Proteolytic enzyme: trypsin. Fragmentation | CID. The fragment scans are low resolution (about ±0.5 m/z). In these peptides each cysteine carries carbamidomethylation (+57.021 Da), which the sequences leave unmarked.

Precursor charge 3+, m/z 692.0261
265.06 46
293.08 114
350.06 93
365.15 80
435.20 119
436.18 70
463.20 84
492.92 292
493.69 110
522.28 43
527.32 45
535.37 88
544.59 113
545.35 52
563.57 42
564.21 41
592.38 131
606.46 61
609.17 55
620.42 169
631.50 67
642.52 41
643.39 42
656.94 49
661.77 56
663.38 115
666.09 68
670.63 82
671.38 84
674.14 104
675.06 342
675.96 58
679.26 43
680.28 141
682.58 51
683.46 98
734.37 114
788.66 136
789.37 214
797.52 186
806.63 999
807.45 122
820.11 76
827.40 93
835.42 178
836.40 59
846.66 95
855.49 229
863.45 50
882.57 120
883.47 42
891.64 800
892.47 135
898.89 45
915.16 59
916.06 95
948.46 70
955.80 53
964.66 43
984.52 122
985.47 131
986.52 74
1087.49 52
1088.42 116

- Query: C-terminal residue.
  The residue is lysine (K).

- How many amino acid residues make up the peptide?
  Its length is 20 residues.

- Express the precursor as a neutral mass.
  Neutral mass = 3 × (m/z − 1.00728) = 2073.056 Da.

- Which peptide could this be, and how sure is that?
  1) YEGLPSAHASLLTANLASMK (very strong)

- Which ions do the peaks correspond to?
  a2+ = 265.06, b2+ = 293.08, b3+ = 350.06, y3+ = 365.15, a4+ = 435.20, b4+ = 463.20, y10-H2O++ = 522.28, b12++ = 620.42, y6+ = 663.38, y7+ = 734.37, y16-H2O++ = 797.52, y16++ = 806.63, b16++ = 820.11, a8+ = 827.40, y8+ = 835.42, y8+ iso1 = 836.40, b17-H2O++ = 846.66, b17++ or b8+ = 855.49, y18-H2O++ = 882.57, y18++ = 891.64, b18++ = 898.89, y9+ = 948.46, b19++ = 964.66

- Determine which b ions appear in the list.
  b2, b3, b4, b12, b16, b18 and b19.